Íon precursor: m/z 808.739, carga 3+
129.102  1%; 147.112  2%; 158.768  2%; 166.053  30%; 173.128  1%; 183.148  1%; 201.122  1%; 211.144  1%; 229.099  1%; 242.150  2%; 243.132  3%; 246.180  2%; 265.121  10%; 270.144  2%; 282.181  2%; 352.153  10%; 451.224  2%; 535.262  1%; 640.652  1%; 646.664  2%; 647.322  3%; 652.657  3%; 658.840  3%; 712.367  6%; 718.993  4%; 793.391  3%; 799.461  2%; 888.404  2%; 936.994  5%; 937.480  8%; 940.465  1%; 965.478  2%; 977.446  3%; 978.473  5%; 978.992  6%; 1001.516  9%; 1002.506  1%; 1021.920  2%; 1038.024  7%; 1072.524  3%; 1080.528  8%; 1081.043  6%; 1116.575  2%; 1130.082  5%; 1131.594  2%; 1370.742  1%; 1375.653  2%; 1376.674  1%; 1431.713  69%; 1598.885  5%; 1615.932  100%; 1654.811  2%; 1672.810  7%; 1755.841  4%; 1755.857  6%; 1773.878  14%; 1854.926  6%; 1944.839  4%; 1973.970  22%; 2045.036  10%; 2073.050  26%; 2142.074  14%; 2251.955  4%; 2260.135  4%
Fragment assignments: 166.053 y1; 265.121 y2; 352.153 y3; 451.224 y4; 658.840 b11^2; 1431.713 b12; 793.391 b14^2; 1672.810 b15; 1773.878 b16; 1973.970 b18; 2073.050 b19; 1080.528 b20^2; 1130.082 b21^2; 201.122 y2-CH4SO; 1072.524 b9-H2O; 1654.811 b15-H2O; 1755.857 b16-H2O; 1854.926 b17-H2O; 978.473 b18-H2O^2; 978.992 b18-NH3^2; 2142.074 b20-H2O
Candidate: RYC[Carbamidomethyl]VRPNSGIIDPGSTVTVSVM[Oxidation]
Assignment confidence: 0.90
Modifications: carbamidomethylation on C3 and oxidation on M22
Molecular formula: C102H170N30O34S2
Backbone bonds with an ion: 9 of 21
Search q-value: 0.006

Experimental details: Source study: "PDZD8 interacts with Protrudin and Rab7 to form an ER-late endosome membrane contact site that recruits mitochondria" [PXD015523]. Sample origin: Homo sapiens. Sample conditions: strain: HCT116; material: cells; treatment: DSP crosslinking; extract: immunoprecipitation, on-bead tryptic digest. The sample was digested using trypsin. Mass spectrometer: Q Exactive Plus. Multiply charged fragments may be listed at their singly charged m/z, since the data were charge-deconvoluted.